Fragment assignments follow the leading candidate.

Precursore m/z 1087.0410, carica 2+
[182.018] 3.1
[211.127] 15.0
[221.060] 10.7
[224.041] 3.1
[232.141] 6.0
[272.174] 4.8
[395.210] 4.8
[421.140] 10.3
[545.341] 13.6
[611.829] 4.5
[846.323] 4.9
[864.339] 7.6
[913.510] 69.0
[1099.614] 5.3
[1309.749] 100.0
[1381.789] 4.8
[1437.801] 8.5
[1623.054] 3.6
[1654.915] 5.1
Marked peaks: 232.141 y2, 545.341 y5, 913.510 y9, 1099.614 y11, 1309.749 y13, 1437.801 y15, 221.060 b2, 421.140 b4, 864.339 b9, 846.323 b9-H2O
Assignment: GM(diox)EAVDTGAPISVPVGDVTLGR
Match probability: 0.40
Not ruled out: none found
Observed mass: 2172.067 Da

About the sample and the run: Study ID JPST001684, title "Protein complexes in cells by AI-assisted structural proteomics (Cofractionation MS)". The specimen is from Bacillus subtilis subsp. subtilis str. 168. Sample conditions: strain: 168. Proteins were digested with trypsin. MS instrument: Q Exactive.